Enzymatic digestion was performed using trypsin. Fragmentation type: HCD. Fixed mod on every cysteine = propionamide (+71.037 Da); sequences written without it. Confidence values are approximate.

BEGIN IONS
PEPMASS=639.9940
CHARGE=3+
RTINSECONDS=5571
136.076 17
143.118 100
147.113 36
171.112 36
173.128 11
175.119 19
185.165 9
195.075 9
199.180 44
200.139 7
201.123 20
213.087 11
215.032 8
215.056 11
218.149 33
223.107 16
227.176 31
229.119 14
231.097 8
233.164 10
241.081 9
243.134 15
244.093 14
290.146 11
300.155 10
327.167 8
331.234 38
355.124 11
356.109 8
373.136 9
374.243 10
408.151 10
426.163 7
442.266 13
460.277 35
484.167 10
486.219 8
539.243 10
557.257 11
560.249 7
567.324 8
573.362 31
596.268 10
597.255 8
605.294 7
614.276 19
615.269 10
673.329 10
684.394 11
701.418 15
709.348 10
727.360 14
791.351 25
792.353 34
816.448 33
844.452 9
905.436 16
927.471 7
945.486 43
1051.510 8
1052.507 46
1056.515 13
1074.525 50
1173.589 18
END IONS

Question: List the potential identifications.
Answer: GLETGSSLVEEDQLELAK
Est. probability: 99%
Could also be: none

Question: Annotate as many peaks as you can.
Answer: 143.118 [a2], 147.113 [y1], 171.112 [b2], 200.139 [y2-H2O], 201.123 [y2-NH3], 213.087 [internal ET-H2O], 218.149 [y2], 229.119 [internal VE], 231.097 [internal ET], 243.134 [internal LE], 244.093 [internal DQ], 300.155 [b3], 331.234 [y3], 355.124 [internal EDQ-H2O], 373.136 [internal EDQ], 442.266 [y4-H2O], 460.277 [y4], 486.219 [internal EDQL], 573.362 [y5], 614.276 [b7-H2O], 684.394 [y6-NH3], 701.418 [y6], 727.360 [b8-H2O], 816.448 [y7], 927.471 [y8-H2O], 945.486 [y8], 1056.515 [y9-H2O], 1074.525 [y9], 1173.589 [y10]

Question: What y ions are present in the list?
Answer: y1, y2, y3, y4, y5, y6, y7, y8, y9 and y10.